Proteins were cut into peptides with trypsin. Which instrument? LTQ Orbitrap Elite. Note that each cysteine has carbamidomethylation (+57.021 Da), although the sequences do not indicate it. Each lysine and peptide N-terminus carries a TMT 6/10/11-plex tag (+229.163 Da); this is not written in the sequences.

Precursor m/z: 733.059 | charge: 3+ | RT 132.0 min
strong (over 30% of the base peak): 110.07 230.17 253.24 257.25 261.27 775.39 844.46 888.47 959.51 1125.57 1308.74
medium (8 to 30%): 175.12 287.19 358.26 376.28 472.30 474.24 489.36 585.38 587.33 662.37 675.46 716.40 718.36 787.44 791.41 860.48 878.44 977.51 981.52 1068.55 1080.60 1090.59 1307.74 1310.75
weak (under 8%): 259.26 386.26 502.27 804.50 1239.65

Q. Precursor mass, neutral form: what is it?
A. Take the m/z, subtract 1.00728, multiply what remains by 3, and you get 2196.155 Da.

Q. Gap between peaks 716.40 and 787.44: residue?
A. A residue mass of 71.04, that of alanine (A), matches the observed gap of 71.04.

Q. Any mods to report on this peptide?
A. None to report.

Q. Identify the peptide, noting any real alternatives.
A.
* EDLMGLAIGSHGATIQQAR (very strong)

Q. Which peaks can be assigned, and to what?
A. {"175.12": "y1 +R", "502.27": "y4 +QQA", "716.40": "y6 +TI", "787.44": "y7 +A", "844.46": "y8 +G", "981.52": "y9 +H", "1068.55": "y10 +S", "1125.57": "y11 +G", "474.24": "b2 +ED", "587.33": "b3 +L", "718.36": "b4 +M", "775.39": "b5 +G", "888.47": "b6 +L", "959.51": "b7 +A", "860.48": "a6", "110.07": "H immonium", "230.17": "whole tag"}